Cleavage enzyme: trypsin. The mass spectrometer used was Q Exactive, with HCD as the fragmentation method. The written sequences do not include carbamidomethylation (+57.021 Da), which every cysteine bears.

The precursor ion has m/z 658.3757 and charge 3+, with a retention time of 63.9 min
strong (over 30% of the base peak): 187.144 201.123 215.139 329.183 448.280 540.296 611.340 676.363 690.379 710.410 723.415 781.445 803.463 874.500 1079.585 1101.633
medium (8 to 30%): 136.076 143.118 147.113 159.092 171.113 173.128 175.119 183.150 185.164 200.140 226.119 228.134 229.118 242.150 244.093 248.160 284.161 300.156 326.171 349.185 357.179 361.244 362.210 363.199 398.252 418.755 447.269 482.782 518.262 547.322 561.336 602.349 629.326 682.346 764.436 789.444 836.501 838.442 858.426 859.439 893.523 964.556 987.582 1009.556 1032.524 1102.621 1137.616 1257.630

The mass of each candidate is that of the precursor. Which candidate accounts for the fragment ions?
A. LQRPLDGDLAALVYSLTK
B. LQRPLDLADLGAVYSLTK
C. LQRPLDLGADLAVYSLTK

Choose C, LQRPLDLGADLAVYSLTK. Matching b and y ions: 12 for A, 14 for B and 21 for C.

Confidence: almost certain, 99%
Peak labels:
imm. Y	136.076
internal LG-CO	143.118
y1	147.113
internal LG	171.113
internal SL-CO	173.128
internal LT-CO	187.144
internal SL	201.123
internal LT	215.139
internal LD	229.118
b2	242.150
internal GAD	244.093
y2	248.160
internal ADL	300.156
internal PLD	326.171
internal DLGA	357.179
y3	361.244
b6^2+	362.210
b3	398.252
b7^2+	418.755
b8^2+	447.269
y4	448.280
b9^2+	482.782
b10^2+	540.296
y5	611.340
y6	710.410
b6	723.415
y7	781.445
b7	836.501
b8	893.523
b9	964.556
y9	1009.556
b10	1079.585
y11	1137.616